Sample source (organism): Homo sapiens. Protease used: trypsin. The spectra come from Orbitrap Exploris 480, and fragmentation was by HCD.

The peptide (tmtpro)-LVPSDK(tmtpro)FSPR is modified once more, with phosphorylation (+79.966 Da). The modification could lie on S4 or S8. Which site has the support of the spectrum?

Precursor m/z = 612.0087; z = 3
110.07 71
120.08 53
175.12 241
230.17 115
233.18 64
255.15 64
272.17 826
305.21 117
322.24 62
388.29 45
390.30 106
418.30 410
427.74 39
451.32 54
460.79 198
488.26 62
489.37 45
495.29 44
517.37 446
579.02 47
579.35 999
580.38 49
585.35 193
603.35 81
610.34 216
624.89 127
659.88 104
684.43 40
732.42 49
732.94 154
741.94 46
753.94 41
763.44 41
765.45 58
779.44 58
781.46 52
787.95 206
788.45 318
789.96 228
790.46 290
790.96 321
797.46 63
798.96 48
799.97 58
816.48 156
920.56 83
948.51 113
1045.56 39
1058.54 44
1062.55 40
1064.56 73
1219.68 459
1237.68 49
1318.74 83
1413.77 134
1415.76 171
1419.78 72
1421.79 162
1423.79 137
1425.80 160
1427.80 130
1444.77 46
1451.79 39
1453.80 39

A fit to b6²⁺ at 624.89 and b5 at 816.48 is obtained with S8 and not with S4. S8 bears the modification, and the peptide is (tmtpro)-LVPSDK(tmtpro)FS(ph)PR.

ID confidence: 0.99
Assigned peaks: 120.08 is imm F, 175.12 is y1, 255.15 is y2-NH3, 272.17 is y2, 305.21 is whole tag, 390.30 is a1, 418.30 is b1, 460.79 is y5-H3PO4²⁺, 488.26 is y4-H3PO4, 489.37 is a2, 517.37 is b2, 579.35 is parent-H3PO4³⁺, 580.38 is int. K(tmtpro)F, 610.34 is y8-H3PO4²⁺, 624.89 is b6²⁺, 659.88 is y9-H3PO4²⁺, 732.42 is int. PSDK(tmtpro), 732.94 is b8-H3PO4²⁺, 816.48 is b5, 920.56 is y5-H3PO4, 1219.68 is y8-H3PO4, 1318.74 is y9-H3PO4